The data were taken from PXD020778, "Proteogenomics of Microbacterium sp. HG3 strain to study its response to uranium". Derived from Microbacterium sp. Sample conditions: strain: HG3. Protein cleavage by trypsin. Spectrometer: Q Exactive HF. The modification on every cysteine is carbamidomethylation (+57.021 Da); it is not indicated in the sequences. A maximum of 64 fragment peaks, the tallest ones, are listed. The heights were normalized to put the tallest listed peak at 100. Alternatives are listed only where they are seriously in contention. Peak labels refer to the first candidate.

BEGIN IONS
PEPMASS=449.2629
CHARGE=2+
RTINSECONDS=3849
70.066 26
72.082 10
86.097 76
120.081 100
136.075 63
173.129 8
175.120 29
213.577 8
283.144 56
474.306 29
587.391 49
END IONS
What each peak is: {"y1 +R": 175.120, "y4 +SVI": 474.306, "y5 +I": 587.391, "a2": 283.144, "imm(V)": 72.082, "imm(L/I)": 86.097, "imm(F)": 120.081, "imm(Y)": 136.075}
Putative peptide: FYISVIR
Conf.: 0.95
Precursor error: -0.8 ppm
Share of listed intensity explained: 91%
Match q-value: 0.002
Residues whose order the peaks leave open: F1-Y2, S4-I6